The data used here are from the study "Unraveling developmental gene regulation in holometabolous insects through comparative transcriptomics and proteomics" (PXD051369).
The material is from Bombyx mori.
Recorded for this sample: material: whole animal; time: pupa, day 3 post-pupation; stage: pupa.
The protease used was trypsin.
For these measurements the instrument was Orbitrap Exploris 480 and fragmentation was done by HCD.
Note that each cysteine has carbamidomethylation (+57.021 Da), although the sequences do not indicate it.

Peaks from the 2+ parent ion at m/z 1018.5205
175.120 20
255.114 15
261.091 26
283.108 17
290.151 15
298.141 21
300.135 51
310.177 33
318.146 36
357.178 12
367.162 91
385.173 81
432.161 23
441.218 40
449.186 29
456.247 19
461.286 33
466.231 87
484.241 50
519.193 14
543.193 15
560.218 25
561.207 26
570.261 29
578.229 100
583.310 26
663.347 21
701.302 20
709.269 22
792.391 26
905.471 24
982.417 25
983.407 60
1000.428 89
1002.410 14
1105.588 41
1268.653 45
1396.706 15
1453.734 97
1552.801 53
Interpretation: [Delta:H(2)C(2)]-VGDSVVGQYSLLESDGTKR
Probability correct: 0.85
Competing matches: none
Modified residues: an acetaldehyde adduct on the N-terminus | Theoretical neutral mass: 2035.0222 Da | Error: +2.1 ppm | Share of listed intensity explained: 51% | Source protein: Putative cuticle protein (BmorCPR63, C0H6Q5) | Residues: 47-65 | Taxon: Bombyx mori | Precursor neutral mass: 2035.026 Da | Stretches of unproven order: V1-D3, S10-L11, S14-D15, G16-K18
Annotation: 175.120 -> y1; 461.286 -> y4; 663.347 -> y6; 792.391 -> y7; 905.471 -> y8; 1105.588 -> y10; 1268.653 -> y11; 1396.706 -> y12; 1453.734 -> y13; 1552.801 -> y14; 298.141 -> b3; 385.173 -> b4; 484.241 -> b5; 583.310 -> b6; 367.162 -> b4-H2O; 466.231 -> b5-H2O; 357.178 -> a4; 456.247 -> a5